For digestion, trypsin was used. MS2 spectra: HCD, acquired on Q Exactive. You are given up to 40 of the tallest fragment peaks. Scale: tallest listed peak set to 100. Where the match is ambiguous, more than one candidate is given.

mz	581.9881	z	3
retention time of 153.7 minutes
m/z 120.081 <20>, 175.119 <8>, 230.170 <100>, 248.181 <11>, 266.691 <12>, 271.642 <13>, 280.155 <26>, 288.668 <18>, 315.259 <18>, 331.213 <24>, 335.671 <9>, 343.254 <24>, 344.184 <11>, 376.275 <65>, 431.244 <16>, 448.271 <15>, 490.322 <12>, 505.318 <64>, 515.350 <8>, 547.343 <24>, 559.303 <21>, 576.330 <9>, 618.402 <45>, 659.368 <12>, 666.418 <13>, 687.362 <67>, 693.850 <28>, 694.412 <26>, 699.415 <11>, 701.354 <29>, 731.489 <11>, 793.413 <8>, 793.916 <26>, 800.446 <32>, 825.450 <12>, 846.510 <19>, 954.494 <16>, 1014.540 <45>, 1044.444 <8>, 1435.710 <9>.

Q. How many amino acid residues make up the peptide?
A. The peptide has 10 residues.

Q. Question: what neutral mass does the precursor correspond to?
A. 1742.942 Da, obtained as 3 × (m/z − 1.00728).

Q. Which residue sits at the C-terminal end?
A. K, lysine.

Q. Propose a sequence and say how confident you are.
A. [+229.1629]-IFGFMEEERK[+229.1629]
Certainty: firm, 99%

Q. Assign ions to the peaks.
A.
- F immonium, 120.081
- tag ion, 230.170
- y2²⁺, 266.691
- a1, 315.259
- y3²⁺, 331.213
- b1, 343.254
- y1, 376.275
- b2, 490.322
- y2-NH3, 515.350
- b3, 547.343
- a4, 666.418
- b4, 694.412
- y9²⁺, 701.354
- b5, 825.450
- b6, 954.494
Probably mixed in: [+229.1629]-SNQQLVDIIEK[+229.1629] [z=3] - b2 431.244, y2 505.318, b3 559.303, y3 618.402, b4 687.362, y4 731.489, b5 800.446, y5 846.510, b7 1014.540